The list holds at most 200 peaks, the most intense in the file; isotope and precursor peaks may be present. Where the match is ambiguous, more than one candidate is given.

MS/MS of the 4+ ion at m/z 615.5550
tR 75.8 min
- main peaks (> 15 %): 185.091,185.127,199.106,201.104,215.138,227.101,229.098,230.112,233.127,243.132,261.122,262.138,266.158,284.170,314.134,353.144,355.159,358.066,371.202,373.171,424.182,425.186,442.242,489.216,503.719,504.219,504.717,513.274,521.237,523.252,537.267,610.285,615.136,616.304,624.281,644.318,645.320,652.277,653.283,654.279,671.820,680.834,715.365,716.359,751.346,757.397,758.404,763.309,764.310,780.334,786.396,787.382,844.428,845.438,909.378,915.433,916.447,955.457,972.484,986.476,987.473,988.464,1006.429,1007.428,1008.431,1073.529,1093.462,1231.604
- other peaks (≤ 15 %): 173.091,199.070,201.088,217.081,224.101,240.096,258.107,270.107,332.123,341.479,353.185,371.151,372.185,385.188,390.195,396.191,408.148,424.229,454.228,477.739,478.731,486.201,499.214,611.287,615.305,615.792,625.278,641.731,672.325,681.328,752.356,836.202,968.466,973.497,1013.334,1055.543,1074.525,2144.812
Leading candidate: KALEGTDAEAIESATQSLMAASHK
Probability correct: 99%
Molecular formula: C102H171N29O39S
Error: -4.1 ppm
Intensity explained: 35%
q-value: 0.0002
Protein: Chaperone protein DnaK (dnaK, A0A0K2GDF1)
Species: Nitrospira moscoviensis
Precursor neutral mass: 2458.191 Da
Peak identities: [(230.112, "int(AAS)"), (266.158, "y2-18"), (284.170, "y2"), (353.185, "y3-18"), (371.202, "y3"), (385.188, "b8-17^2"), (424.229, "y4-18"), (442.242, "y4"), (454.228, "y13^3"), (477.739, "y9-18^2"), (513.274, "y5"), (537.267, "y10^2"), (644.318, "y6"), (645.320, "y6 13C"), (671.820, "y13-18^2"), (672.325, "y13-18^2 13C"), (680.834, "y13^2"), (715.365, "b7"), (757.397, "y7"), (758.404, "a8"), (786.396, "b8"), (844.428, "y8"), (845.438, "y8 13C"), (915.433, "b9"), (955.457, "y9-17"), (968.466, "b10-18"), (972.484, "y9"), (986.476, "b10"), (987.473, "b10 13C"), (1055.543, "y10-18"), (1073.529, "y10"), (1074.525, "y10 13C"), (1231.604, "y12")]

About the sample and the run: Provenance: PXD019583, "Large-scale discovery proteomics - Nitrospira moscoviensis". The sample was prepared from Nitrospira moscoviensis. Sample conditions: run type: fraction series; strain: M-1; genome: NZ_CP011801.1; material: cells; medium: NOB mineral salts medium with nitrite; setting: membrane bioreactor, steady state; extract: soluble protein fraction, high pH reversed-phase fractionated; fraction: high pH fraction 5. Digested with trypsin. Note that the instrument was Q Exactive.